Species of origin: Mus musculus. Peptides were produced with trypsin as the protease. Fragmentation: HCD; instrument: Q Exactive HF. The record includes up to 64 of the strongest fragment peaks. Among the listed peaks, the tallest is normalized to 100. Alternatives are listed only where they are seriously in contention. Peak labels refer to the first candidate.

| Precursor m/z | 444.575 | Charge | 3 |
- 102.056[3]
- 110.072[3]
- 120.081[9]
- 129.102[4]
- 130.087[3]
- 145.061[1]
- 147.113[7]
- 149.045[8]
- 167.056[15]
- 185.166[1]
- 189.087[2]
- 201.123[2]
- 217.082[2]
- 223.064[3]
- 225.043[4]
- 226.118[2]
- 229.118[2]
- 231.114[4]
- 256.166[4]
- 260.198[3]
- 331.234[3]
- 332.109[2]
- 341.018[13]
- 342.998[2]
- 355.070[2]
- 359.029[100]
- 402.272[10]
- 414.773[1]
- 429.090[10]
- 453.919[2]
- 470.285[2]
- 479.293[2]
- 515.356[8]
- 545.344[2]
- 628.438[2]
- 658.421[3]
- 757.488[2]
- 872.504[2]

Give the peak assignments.
- 147.11: y1 +K
- 260.20: y2 +I
- 331.23: y3 +A
- 402.27: y4 +A
- 515.36: y5 +I
- 628.44: y6 +L
- 757.49: y7 +E
- 872.50: y8 +D
- 145.06: b2 +GS
- 129.10: y1-18
- 130.09: y1-17
- 226.12: b3-18
- 102.06: E immonium

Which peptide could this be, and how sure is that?
GSVSEDELIAAIK
P(correct): 0.99

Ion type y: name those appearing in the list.
y1, y2, y3, y4, y5, y6, y7 and y8.

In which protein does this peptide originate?
Reticulon-1 (Rtn1, Q8K0T0), residues 349 to 361.

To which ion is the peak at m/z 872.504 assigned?
m/z 872.504 is y8: the last 8 residues (DELIAAIK), charge 1+.

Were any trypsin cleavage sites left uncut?
None.